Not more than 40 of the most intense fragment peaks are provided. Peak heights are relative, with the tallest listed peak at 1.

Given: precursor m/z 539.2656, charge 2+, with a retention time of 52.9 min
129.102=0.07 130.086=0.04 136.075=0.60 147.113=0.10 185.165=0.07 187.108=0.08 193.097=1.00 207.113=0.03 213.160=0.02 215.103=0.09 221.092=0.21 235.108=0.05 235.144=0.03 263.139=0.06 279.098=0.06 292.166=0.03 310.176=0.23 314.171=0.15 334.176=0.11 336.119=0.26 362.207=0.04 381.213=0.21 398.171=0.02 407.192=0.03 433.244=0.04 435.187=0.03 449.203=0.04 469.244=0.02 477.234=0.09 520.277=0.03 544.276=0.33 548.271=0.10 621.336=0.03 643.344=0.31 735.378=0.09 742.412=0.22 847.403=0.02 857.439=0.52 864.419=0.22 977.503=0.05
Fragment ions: 147.113 -> y1 +K, 310.176 -> y2 +Y, 381.213 -> y3 +A, 544.276 -> y4 +Y, 643.344 -> y5 +V, 742.412 -> y6 +V, 857.439 -> y7 +D, 221.092 -> b2 +GY, 336.119 -> b3 +D, 435.187 -> b4 +V, 129.102 -> y1-H2O, 130.086 -> y1-NH3, 292.166 -> y2-H2O, 193.097 -> a2, 407.192 -> a4, 187.108 -> int(DV-CO), 207.113 -> int(YA-CO), 215.103 -> int(DV), 235.108 -> int(YA), 235.144 -> int(VY-CO), 263.139 -> int(VY), 279.098 -> int(YD), 314.171 -> int(DVV), 334.176 -> int(VYA), 362.207 -> int(VVY), 398.171 -> int(YAY), 433.244 -> int(VVYA), 477.234 -> int(YDVV), 136.075 -> imm. Y
Possible peptides:
1. GYDVVYAYK, probability 0.99
Chemical formula: C52H72N10O15 | Calculated monoisotopic mass: 1076.5179 Da | Explained intensity: 88% | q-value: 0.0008 | Precursor neutral mass: 1076.517 Da | Termini: one end was not made by the enzyme | Order not fixed by the main ion series: G1-Y2

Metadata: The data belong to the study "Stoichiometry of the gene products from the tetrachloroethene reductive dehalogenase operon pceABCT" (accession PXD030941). Digestion of the proteins employed trypsin. Instrument of acquisition: Orbitrap Exploris 480.